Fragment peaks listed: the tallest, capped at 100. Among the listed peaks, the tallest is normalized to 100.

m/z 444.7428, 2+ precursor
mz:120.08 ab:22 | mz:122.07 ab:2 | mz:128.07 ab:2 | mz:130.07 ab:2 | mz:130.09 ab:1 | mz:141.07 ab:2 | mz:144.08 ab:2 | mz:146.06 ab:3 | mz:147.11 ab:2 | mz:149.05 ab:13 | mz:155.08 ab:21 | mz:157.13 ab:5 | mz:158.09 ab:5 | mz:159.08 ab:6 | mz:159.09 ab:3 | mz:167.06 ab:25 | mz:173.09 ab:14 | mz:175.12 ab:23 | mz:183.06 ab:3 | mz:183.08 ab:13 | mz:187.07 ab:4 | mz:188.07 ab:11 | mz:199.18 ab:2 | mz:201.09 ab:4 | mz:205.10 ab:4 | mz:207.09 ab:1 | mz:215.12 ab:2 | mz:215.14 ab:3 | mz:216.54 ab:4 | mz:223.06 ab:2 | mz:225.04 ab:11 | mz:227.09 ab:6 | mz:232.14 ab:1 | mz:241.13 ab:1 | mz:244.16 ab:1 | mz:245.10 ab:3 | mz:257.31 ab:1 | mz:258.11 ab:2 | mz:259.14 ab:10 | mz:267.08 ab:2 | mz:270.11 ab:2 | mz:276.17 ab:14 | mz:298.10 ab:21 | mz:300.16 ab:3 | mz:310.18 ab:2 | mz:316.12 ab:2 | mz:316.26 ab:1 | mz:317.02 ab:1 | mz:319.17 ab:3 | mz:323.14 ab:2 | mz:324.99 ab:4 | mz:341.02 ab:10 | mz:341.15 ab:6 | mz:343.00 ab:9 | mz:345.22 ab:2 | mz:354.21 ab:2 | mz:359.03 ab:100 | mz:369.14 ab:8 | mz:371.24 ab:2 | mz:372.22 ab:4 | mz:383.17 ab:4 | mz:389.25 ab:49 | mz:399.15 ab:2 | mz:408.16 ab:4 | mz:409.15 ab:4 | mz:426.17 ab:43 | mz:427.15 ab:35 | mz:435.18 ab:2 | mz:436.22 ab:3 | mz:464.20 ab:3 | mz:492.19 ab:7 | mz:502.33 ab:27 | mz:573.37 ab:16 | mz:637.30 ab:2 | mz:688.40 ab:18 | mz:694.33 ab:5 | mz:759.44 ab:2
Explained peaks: 175.12 [y1]; 276.17 [y2]; 389.25 [y3]; 502.33 [y4]; 573.37 [y5]; 688.40 [y6]; 759.44 [y7]; 316.12 [b3]; 158.09 [y1-NH3]; 259.14 [y2-NH3]; 371.24 [y3-H2O]; 372.22 [y3-NH3]; 183.08 [b2-H2O]; 298.10 [b3-H2O]; 369.14 [b4-H2O]; 173.09 [a2]; 258.11 [ADA internal]; 300.16 [DAI internal]
Candidate: EADAILTR, probability 99%
Modified residues: none
Formula: C37H65N11O14
Monoisotopic mass: 887.4712 Da
Explained intensity: 35%
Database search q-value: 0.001
Source protein: Nephrocystin 3-like N-terminal domain-containing protein (KXV57_000471, A0A9P8N8D5)
Residues: 899-906

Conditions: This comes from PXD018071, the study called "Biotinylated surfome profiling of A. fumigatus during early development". Source species: Aspergillus fumigatus CEA10. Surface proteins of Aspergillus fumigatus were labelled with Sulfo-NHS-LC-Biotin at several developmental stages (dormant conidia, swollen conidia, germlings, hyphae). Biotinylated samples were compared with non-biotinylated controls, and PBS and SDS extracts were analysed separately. Recorded for this sample: strain: CEA10; extract: SDS buffer extract. The proteins were cleaved with trypsin. Instrument | Q Exactive HF.